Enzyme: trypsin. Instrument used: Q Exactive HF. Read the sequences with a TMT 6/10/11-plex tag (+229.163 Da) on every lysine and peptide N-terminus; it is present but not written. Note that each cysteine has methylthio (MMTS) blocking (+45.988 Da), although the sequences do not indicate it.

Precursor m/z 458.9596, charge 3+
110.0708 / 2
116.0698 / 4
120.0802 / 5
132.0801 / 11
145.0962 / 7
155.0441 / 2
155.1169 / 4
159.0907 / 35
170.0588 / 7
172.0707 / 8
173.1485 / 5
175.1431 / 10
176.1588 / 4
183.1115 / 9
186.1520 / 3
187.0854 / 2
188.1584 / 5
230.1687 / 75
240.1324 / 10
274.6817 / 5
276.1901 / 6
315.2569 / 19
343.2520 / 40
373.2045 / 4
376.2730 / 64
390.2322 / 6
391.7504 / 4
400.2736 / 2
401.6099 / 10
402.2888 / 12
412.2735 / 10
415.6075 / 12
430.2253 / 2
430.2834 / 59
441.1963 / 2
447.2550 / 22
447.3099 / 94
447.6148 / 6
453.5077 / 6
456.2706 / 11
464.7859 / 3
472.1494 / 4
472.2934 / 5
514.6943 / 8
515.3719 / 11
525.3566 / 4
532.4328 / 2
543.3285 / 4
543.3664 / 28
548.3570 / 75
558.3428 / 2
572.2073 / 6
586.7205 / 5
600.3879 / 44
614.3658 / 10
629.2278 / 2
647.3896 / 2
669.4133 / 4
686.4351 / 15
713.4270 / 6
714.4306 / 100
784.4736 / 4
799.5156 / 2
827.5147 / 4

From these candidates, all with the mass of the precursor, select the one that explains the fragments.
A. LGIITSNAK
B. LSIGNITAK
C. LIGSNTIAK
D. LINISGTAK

Result: B, LSIGNITAK. A count of matched b and y ions gives 4 for A, 10 for B, 5 for C and 6 for D.

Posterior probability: 99%
Peaks accounted for: y1 (376.2730), y2 (447.3099), y3 (548.3570), y3^2 (274.6817), b1 (343.2520), b2 (430.2834), b3 (543.3664), b4 (600.3879), b5 (714.4306), b6 (827.5147), y7-NH3^2 (464.7859), b2-H2O (412.2735), b3-H2O (525.3566), a1 (315.2569), a2 (402.2888), a3 (515.3719), a5 (686.4351), a6 (799.5156), int(GN) (172.0707), whole tag (230.1687)